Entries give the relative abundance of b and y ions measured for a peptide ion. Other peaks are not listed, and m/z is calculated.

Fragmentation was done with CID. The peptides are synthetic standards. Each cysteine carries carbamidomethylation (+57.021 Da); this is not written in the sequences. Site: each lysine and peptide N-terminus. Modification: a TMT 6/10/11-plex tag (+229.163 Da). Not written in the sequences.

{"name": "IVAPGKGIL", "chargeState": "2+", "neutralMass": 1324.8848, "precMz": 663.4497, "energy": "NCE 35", "peakList": [[343.2543, 44, "b1"], [407.2734, 6, "y6++"], [442.3227, 56, "b2"], [512.8496, 19, "b6++"], [513.3598, 75, "b3"], [541.3604, 90, "b7++"], [597.9023, 90, "b8++"], [716.4868, 8, "y5"], [813.5396, 100, "y6"], [884.5767, 50, "y7"], [983.6451, 58, "y8"], [1081.7134, 2, "b7"]]}

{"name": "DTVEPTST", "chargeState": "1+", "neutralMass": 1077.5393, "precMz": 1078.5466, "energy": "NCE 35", "peakList": [[345.1971, 7, "b1"], [405.1980, 1, "y4"], [446.2448, 13, "b2"], [545.3132, 23, "b3"], [674.3558, 100, "b4"], [771.4086, 5, "b5"], [872.4563, 12, "b6"], [959.4883, 16, "b7"]]}

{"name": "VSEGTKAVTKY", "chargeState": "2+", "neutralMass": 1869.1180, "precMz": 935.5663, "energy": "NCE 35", "peakList": [[329.2386, 9, "b1"], [416.2707, 6, "b2"], [530.8238, 4, "b6++"], [539.3391, 14, "y2"], [545.3132, 16, "b3"], [566.3423, 8, "b7++"], [584.3787, 4, "y6++"], [602.3347, 7, "b4"], [615.8765, 7, "b8++"], [634.9026, 3, "y7++"], [640.3867, 35, "y3"], [663.4133, 45, "y8++"], [666.4004, 4, "b9++"], [703.3824, 6, "b5"], [727.9346, 11, "y9++"], [739.4551, 17, "y4"], [771.4506, 48, "y10++"], [810.4922, 26, "y5"], [845.0294, 100, "b10++"], [1060.6403, 22, "b6"], [1131.6774, 26, "b7"], [1167.7501, 12, "y6"], [1230.7458, 31, "b8"], [1268.7979, 5, "y7"], [1325.8193, 24, "y8"], [1331.7935, 14, "b9"], [1454.8619, 7, "y9"], [1541.8939, 29, "y10"]]}